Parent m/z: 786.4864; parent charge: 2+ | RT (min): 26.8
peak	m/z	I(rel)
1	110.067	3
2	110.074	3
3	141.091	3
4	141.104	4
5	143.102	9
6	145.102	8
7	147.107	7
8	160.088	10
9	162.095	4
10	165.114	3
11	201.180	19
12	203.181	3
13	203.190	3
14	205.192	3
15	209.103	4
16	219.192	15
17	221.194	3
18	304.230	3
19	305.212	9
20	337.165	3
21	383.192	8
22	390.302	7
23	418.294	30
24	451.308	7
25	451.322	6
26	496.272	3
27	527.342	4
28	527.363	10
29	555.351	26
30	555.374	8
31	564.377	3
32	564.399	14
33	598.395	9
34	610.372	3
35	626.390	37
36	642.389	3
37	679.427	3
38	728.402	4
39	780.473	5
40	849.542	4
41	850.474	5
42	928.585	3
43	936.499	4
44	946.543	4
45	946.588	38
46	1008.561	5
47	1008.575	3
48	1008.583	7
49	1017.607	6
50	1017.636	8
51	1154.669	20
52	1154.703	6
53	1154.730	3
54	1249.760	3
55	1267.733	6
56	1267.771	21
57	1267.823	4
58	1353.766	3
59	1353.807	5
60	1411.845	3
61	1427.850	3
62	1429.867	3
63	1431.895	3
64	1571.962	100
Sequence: [+304.2054]-LHAPGLDLK[+304.2054]
How sure: firm, 99%
Theoretical neutral mass: 1570.9656 Da; Bonds covered: 8 of 8; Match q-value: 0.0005; Protein: AHNAK nucleoprotein (Ahnak, E9Q616); Residues: 5104-5112; Protein's organism: Mus musculus; Neutral mass: 1570.958 Da; Residues the ladder does not order: none
Fragment matches:
305.21: cleaved tag
383.19: internal-PGLD
390.30: a1
418.29: b1
451.32: y1
496.27: internal-PGLDL
527.36: a2
555.35: b2
564.40: y2
598.40: a3
626.39: b3
679.43: y3
780.47: b5
849.54: y5
928.59: y6-H2O
946.59: y6
1008.58: b7
1017.64: y7
1154.67: y8
1571.96: precursor

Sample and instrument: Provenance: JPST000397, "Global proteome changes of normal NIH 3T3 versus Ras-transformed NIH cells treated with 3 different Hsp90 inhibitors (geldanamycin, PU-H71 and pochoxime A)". Sample origin: Mus musculus. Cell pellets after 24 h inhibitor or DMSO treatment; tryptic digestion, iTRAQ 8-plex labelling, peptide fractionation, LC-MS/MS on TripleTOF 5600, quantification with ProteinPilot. Experimental condition: material: cultured fibroblast cells; time: 24 h treatment; medium: DMEM with 10% fetal bovine serum; mixed in run: normal NIH-3T3 and Ras-transformed NIH-3T3 cells treated with vehicle (DMSO), geldanamycin, PU-H71 or pochoxime A. Digested with trypsin. Mass spectrometer: TripleTOF 5600.